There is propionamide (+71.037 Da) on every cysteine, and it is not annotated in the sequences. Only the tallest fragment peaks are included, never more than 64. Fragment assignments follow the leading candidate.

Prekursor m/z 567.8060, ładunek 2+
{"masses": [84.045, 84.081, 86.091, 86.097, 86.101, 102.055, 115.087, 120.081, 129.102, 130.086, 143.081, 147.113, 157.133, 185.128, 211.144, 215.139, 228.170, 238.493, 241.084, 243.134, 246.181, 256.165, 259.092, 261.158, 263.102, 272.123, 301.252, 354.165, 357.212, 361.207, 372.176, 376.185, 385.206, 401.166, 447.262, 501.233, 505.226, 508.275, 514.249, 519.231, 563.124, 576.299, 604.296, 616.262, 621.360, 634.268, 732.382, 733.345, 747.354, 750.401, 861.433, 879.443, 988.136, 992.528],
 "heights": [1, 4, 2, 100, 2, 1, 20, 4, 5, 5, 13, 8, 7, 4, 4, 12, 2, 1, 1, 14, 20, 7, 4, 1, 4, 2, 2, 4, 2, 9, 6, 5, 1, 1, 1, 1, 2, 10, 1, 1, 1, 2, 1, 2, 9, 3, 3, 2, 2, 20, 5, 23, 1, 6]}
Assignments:
mz,ion
86.097,immonium L/I
879.443,y7
246.181,y2
115.087,a2
750.401,y6
243.134,int IE
143.081,b2
215.139,int IE-CO
508.275,y4
621.360,y5
361.207,y3
147.113,y1
157.133,int AI-CO
256.165,b3
372.176,int IEE
992.528,y8
130.086,y1-NH3
129.102,y1-H2O
376.185,int LFD
861.433,y7-H2O
120.081,immonium F
84.081,immonium K-NH3
259.092,int EE
185.128,int AI
354.165,int IEE-H2O
263.102,int FD
505.226,int ELFD
228.170,a3
357.212,a4
102.055,immonium E
514.249,b5
84.045,immonium E-H2O
261.158,int LF
385.206,b4
Shortlist:
1) AAIEELFDVK (prob. 99%)
Monoisotopic mass: 1133.5968 Da
Precursor error: +0.5 ppm
Intensity explained: 90%
Bond coverage: 8 of 9
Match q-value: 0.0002
From protein: Large ribosomal subunit protein uL23c (rpl23, R9ZVI8)
Protein positions: 45-54
Residues whose order the peaks leave open: none

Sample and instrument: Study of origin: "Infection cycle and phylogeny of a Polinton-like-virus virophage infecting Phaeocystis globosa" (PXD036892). Viral lysates: SDS lysis, SDS-PAGE and in-gel trypsin digestion, 60 min gradient. Cells: SDS lysis, bead beating and sonication, S-Trap in-solution trypsin digestion, 120 min gradient. Nano-LC-MS/MS on Q Exactive Plus or HF, positive mode, data-dependent HCD. The sample: method: Q Exactive HF. Protein digestion was performed with trypsin. For these spectra the fragmentation method was HCD.